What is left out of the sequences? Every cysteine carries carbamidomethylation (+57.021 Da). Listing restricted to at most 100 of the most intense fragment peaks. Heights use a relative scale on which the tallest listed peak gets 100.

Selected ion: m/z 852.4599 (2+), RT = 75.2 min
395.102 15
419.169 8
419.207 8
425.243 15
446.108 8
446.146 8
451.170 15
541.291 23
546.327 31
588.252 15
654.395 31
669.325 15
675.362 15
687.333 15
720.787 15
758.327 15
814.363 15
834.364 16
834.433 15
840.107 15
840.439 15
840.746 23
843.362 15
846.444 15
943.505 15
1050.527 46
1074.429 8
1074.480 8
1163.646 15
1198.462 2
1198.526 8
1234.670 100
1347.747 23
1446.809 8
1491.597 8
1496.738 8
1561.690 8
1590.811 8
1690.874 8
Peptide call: AGEVIALDFIESAIQK
Match confidence: high
Modified residues: none
Molecular formula: C77H126N18O25
Precursor mass error: -5.2 ppm
Cleavages seen: 7 of 15
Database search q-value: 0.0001
Observed mass: 1702.905 Da
Order not shown by the fragments: A1-E3, D8-I10, S12-K16
Fragment matches: 1234.670 is y11+, 1050.527 is y9+, 546.327 is y5+, 654.395 is b7+, 541.291 is b6+, 1347.747 is y12+, 675.362 is y6+, 1163.646 is y10+, 1446.809 is y13+

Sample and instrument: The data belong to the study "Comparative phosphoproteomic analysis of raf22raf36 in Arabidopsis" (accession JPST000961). The sample was sourced from Arabidopsis thaliana. Proteins were subjected to digestion with trypsin. The experiment used TripleTOF 5600 as its mass spectrometer.